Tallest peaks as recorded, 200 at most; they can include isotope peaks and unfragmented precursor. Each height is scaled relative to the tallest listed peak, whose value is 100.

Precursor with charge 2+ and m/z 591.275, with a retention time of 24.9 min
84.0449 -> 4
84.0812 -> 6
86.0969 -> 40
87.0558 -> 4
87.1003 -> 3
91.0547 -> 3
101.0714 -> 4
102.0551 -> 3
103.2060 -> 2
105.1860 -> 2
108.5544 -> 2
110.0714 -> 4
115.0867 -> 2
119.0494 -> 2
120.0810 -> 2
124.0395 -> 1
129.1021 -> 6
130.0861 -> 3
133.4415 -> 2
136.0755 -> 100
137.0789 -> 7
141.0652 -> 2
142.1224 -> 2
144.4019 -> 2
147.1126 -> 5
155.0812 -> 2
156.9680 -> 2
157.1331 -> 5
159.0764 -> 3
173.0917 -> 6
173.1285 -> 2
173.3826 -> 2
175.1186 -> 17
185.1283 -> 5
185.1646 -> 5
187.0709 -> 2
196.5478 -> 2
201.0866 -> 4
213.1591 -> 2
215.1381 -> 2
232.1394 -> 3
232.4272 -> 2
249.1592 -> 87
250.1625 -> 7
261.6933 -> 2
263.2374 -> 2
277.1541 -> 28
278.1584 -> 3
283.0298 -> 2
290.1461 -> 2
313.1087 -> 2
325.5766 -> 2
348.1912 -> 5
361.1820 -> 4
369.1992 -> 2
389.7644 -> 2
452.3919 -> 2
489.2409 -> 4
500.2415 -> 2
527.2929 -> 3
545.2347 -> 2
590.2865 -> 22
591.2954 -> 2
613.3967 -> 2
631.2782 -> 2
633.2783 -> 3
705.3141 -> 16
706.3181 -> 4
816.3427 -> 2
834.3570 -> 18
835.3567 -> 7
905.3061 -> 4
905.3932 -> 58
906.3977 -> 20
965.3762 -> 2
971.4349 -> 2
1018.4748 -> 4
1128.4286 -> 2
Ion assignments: 175.1186 -> y1, 290.1461 -> y2, 361.1820 -> y3, 489.2409 -> y4, 705.3141 -> y6, 834.3570 -> y7, 905.3932 -> y8, 1018.4748 -> y9, 277.1541 -> b2, 348.1912 -> b3, 816.3427 -> y7-H2O, 249.1592 -> a2, 157.1331 -> internal LA-CO, 159.0764 -> internal AD-CO, 173.0917 -> internal AE-CO, 185.1283 -> internal LA, 187.0709 -> internal AD, 201.0866 -> internal AE, 84.0449 -> imm(E-H2O), 86.0969 -> imm(L/I), 101.0714 -> imm(Q), 102.0551 -> imm(E), 136.0755 -> imm(Y), 87.1003 -> imm(L/I) isotope, 137.0789 -> imm(Y) isotope, 250.1625 -> a2 isotope, 278.1584 -> b2 isotope, 706.3181 -> y6 isotope, 835.3567 -> y7 isotope, 906.3977 -> y8 isotope
Peptide candidates:
1. YLAEDTQADR (firm)
Molecular formula: C49H76N14O20
Explained intensity: 77%
Bond coverage: 8 of 9
Protein match: Arylsulfatase D (ARSD, A0A671Z4E4)
Neutral mass: 1180.535 Da

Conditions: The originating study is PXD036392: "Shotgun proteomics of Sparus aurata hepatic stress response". Taxon: Sparus aurata. Digest: trypsin. Instrument = Q Exactive.